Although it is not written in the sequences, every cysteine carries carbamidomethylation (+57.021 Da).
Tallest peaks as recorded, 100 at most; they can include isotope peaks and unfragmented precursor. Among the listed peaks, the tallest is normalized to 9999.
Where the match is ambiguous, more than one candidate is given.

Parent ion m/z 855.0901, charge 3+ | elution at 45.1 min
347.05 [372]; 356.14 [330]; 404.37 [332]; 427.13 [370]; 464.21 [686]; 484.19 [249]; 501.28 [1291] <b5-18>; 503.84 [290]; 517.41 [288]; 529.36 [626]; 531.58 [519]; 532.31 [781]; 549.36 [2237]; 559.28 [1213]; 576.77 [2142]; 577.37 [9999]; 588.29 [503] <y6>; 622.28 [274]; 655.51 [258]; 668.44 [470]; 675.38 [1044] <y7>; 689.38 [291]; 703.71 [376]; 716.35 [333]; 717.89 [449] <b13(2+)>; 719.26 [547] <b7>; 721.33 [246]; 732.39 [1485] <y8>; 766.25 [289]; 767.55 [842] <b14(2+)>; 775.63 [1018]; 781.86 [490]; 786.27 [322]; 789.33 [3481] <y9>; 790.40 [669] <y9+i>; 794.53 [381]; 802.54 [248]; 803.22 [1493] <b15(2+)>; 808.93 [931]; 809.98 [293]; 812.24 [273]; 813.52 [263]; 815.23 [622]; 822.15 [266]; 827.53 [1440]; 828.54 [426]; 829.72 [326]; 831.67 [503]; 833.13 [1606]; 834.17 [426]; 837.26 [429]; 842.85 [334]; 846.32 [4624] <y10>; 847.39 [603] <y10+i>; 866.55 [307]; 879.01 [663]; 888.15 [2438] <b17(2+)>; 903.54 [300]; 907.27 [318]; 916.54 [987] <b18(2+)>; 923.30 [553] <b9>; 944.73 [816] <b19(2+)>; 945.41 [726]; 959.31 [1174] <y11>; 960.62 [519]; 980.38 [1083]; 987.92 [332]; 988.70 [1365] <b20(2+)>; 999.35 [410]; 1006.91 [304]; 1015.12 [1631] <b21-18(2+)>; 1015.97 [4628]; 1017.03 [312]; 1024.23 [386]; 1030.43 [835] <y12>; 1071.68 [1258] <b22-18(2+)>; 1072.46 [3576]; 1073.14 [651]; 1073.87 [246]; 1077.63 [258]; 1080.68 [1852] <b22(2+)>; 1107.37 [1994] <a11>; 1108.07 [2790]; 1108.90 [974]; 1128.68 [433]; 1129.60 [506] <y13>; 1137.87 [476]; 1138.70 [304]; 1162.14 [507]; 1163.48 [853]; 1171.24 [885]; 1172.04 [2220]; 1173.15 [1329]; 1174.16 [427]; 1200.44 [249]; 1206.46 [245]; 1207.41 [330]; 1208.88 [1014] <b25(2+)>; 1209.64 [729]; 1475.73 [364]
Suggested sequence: GGKEM[+15.9949]AEFGPDWIVAIGGGSALDAAK
Certainty: 0.99
Not ruled out: n/a
Modifications: oxidation on M5; Molecular formula: C113H175N29O37S; Explained intensity: 35%; Bonds covered: 12 of 25; Measured neutral mass: 2562.248 Da

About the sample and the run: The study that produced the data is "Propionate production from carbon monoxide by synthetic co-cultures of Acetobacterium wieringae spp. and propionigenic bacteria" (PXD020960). The study covers Acetobacterium wieringae and Anaerotignum neopropionicum DSM 3847. Conditions of this sample: strain: Acetobacterium wieringae strain JM + Anaerotignum neopropionicum DSM 3847; material: cell pellet; treatment: carbon monoxide with 20 mM acetate; medium: basal medium with 1 mM formate, 0.1 g/L yeast extract, 20 mM acetate, CO/N2/CO2 (50:30:20) headspace; time: day 4; extract: SDS lysate, in-gel trypsin digest; fraction: gel slice 1. Proteins were proteolysed with trypsin. Run on LTQ Orbitrap, fragmented with CID. Expect fragment mass errors of up to 0.5 m/z.